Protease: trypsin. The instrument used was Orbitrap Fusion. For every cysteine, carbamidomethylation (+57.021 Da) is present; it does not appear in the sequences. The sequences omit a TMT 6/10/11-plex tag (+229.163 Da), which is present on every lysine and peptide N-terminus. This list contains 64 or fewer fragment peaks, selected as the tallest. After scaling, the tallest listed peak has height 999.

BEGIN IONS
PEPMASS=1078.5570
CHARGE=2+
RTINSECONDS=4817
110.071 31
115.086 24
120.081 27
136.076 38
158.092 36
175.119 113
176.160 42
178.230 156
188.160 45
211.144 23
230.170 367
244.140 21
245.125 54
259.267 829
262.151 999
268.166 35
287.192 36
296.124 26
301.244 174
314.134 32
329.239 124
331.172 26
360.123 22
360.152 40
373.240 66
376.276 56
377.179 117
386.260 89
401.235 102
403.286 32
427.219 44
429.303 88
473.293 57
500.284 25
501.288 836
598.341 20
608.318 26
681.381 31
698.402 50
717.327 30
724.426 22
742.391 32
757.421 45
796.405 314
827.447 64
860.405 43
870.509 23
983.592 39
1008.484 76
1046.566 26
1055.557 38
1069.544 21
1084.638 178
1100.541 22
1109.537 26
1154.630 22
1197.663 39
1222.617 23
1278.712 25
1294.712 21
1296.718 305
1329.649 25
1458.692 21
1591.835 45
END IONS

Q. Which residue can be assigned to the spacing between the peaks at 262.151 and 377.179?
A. The spacing of 115.028 matches asparagine (N) with deamidation, whose residue mass is 115.027.

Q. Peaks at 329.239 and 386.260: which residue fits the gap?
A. gap=57.021; residue=glycine (G); residue mass=57.021

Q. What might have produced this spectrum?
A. VGDPM[+15.9949]DPDTIIGPLIN[+0.9840]SR (confidence 99%)

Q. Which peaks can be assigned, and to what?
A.
- 175.119: y1
- 262.151: y2
- 377.179: y3
- 757.421: y7
- 870.509: y8
- 983.592: y9
- 1084.638: y10
- 1296.718: y12
- 329.239: b1
- 386.260: b2
- 501.288: b3
- 598.341: b4
- 860.405: b6
- 158.092: y1-NH3
- 244.140: y2-H2O
- 245.125: y2-NH3
- 360.152: y3-NH3
- 1278.712: y12-H2O
- 1591.835: y15-CH4SO
- 681.381: b5-CH4SO
- 796.405: b6-CH4SO
- 1008.484: b8-CH4SO
- 1109.537: b9-CH4SO
- 1222.617: b10-CH4SO
- 301.244: a1
- 473.293: a3
- 1046.566: prec-CH4SO²⁺
- 211.144: internal-PL
- 268.166: internal-IGP
- 296.124: internal-PDT-H2O
- 314.134: internal-PDT
- 360.123: internal-DPM[+15.9949]
- 427.219: internal-PDTI
- 230.170: cleaved tag

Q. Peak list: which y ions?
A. y1, y2, y3, y7, y8, y9, y10 and y12.

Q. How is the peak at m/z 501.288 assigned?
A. m/z 501.288: b3, the first 3 residues (VGD), charge 1+.